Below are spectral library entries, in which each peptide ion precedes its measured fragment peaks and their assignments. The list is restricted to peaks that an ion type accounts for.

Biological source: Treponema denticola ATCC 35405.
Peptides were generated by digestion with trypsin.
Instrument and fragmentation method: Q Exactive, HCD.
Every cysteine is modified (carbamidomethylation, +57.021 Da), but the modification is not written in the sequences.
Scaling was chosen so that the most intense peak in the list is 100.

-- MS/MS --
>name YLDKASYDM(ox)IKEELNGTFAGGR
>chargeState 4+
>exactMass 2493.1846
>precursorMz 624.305
m/e;I;Annotation
120.081;100;F immonium
136.076;84;Y immonium
158.092;17;y1-NH3
175.119;21;y1
191.118;8;internal FA-CO
215.114;7;y2-NH3
219.113;7;internal FA
228.134;4;internal LN
232.141;4;y2
240.135;5;internal KE-H2O
244.129;14;internal DK
249.160;46;a2
258.145;5;internal KE
259.093;4;internal EE
272.136;13;y3-NH3
277.155;10;b2
289.162;52;y3
315.168;4;internal DKA
343.172;6;y4-NH3
360.199;89;y4
392.183;6;b3
490.243;4;y5-NH3
500.275;4;internal IKEE
507.268;67;y5
573.305;5;b5-H2O
591.315;8;b5
608.317;10;y6
647.327;6;y7-H2O
665.339;11;y7
678.347;5;b6
737.354;4;b12(2+)
761.373;6;y8-H2O
779.375;4;y8
801.877;5;b13(2+)
Probability correct: 99%